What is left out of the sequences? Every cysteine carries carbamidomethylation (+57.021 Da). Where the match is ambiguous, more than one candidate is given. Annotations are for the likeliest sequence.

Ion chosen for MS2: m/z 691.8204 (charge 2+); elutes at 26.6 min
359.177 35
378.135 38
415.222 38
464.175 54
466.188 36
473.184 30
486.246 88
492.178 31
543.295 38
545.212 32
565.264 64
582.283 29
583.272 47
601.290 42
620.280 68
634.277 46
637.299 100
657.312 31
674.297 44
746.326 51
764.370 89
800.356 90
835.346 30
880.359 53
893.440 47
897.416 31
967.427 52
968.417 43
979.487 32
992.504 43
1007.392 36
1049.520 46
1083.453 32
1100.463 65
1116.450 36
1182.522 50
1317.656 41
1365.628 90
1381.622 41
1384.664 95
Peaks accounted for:
637.299  y5
800.356  y6 +Y
968.417  y8 +AN(-nh3)
1083.453  y9 +D
1182.522  y10 +V
415.222  b4
583.272  b6 +AN(-nh3)
746.326  b7 +Y
620.280  y5-NH3
880.359  y7-NH3
565.264  b6-H2O
Suggested sequence: VTVDAN(-nh3)YNFNDK
Estimated confidence: 40%
Other candidates: none of these (60%)

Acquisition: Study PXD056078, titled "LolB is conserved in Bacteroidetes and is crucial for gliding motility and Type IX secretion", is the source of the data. The biological material was derived from Flavobacterium johnsoniae. Cleaved with trypsin. The mass spectrometer used for acquisition was timsTOF Pro.